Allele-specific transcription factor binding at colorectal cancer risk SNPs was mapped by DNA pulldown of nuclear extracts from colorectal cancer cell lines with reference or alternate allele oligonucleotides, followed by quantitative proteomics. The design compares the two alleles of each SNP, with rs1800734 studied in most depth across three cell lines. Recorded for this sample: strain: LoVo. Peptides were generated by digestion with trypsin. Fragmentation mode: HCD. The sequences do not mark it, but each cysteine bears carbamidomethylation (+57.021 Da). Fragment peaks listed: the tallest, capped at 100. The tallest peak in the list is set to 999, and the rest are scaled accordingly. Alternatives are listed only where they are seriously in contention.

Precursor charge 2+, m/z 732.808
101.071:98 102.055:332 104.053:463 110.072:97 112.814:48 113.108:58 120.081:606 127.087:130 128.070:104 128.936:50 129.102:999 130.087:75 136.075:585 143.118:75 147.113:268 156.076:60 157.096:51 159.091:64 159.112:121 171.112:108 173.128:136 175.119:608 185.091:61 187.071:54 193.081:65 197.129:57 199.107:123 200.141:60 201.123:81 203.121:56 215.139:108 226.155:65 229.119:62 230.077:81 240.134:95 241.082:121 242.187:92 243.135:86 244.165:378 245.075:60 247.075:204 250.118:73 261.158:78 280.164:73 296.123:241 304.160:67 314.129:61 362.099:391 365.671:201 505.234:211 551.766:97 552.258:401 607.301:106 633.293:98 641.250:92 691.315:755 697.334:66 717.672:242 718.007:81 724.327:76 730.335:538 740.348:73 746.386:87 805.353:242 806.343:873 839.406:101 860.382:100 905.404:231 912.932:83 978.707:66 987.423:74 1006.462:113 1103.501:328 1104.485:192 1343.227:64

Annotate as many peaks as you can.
{"175.119": "y1", "304.160": "y2", "505.234": "y4", "691.315": "y5", "806.343": "y6", "905.404": "y7", "1006.462": "y8", "1103.501": "y9", "552.258": "y9++", "247.075": "b2", "362.099": "b3", "641.250": "b6-H2O", "102.055": "immonium E", "104.053": "immonium M", "159.091": "immonium W"}

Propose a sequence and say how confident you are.
MDDPTVN(deam)WSNER
ID confidence: 99%
Close rivals: none close